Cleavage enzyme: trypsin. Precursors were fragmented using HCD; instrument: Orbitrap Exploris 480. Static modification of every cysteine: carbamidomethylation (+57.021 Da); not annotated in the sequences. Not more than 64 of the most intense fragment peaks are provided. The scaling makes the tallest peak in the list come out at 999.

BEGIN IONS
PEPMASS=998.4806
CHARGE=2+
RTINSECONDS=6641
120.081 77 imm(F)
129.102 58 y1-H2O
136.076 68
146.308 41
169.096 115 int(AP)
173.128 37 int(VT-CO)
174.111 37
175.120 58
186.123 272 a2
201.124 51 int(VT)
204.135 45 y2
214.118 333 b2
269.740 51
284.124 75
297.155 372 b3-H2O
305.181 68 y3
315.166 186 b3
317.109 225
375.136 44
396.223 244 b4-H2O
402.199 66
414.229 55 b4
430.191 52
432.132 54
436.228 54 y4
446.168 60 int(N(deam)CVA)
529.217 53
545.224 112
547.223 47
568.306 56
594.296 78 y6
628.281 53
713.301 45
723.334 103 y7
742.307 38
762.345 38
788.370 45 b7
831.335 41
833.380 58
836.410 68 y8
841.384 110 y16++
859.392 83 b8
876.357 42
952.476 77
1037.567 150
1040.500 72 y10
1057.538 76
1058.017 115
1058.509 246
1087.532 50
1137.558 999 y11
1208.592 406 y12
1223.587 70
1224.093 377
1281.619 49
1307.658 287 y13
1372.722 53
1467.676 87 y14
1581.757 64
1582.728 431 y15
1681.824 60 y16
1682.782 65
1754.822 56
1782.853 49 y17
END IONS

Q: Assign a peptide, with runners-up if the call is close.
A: NVTVN(deam)CVAPGFIESAMTGK (confidence 99%)

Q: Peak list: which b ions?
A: b2, b3, b4, b7 and b8.

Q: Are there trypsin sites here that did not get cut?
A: No missed cleavages.

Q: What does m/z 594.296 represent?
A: The peak at m/z 594.296 is the ion y6, which here means the last 6 residues (SAMTGK), charge 1+.